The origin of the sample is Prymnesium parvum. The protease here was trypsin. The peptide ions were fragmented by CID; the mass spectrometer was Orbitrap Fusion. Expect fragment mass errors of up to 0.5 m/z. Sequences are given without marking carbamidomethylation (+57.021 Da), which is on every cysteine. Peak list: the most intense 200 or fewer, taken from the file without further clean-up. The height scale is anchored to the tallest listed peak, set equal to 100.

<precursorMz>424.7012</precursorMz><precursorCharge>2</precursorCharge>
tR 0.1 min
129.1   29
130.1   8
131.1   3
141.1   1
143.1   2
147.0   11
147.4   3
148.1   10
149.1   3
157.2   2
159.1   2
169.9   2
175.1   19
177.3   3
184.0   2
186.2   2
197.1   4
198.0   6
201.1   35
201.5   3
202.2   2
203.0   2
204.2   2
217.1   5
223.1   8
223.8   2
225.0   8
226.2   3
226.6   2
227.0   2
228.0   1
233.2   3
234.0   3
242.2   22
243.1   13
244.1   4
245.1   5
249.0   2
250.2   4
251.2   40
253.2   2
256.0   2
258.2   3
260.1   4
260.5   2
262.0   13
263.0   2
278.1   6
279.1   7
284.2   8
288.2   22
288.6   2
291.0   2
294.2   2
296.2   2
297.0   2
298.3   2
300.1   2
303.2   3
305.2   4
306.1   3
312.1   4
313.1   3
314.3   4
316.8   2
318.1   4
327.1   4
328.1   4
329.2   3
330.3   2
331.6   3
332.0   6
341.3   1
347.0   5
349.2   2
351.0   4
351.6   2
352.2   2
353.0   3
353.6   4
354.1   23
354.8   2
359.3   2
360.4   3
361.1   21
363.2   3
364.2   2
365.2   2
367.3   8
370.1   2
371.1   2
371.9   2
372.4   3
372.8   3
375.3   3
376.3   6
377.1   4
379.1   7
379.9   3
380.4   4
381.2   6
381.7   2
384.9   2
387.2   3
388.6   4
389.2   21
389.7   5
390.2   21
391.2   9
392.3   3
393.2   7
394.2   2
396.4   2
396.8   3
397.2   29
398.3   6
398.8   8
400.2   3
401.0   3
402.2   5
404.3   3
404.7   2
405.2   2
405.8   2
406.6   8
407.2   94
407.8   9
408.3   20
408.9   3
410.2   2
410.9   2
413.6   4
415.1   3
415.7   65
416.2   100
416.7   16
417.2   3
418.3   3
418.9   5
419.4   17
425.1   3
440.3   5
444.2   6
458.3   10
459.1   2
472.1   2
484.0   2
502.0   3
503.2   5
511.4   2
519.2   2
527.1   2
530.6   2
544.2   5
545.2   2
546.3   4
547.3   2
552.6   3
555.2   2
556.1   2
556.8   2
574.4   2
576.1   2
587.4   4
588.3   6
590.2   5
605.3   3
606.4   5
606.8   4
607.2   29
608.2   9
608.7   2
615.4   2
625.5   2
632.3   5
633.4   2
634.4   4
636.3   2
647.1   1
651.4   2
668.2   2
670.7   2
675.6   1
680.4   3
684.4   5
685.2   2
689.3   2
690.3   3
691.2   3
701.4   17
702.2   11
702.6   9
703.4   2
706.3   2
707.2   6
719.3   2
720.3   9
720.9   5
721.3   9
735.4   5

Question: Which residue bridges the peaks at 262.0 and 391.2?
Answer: The difference is 129.2, which corresponds to glutamate (E), residue mass 129.0.

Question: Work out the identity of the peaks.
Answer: [(148.1, "y1 +E"), (262.0, "y2 +N"), (391.2, "y3 +E"), (607.2, "y5 +SE"), (735.4, "y6 +K"), (242.2, "b2 +LK"), (458.3, "b4 +SE"), (587.4, "b5 +E"), (701.4, "b6 +N"), (440.3, "b4-H2O"), (415.7, "prec-H2O(2+)"), (392.3, "y3 isotope"), (608.2, "y5 isotope")]

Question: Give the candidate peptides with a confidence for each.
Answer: LKSEENE
Chance of being right: 0.98
Also possible: none found

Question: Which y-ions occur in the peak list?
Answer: y1, y2, y3, y5 and y6.

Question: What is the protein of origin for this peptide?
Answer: 60S ribosomal protein L32 (AB1Y20_016503, A0AB34ICY6), residues 127 to 133.

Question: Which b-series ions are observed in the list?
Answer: b2, b4, b5 and b6.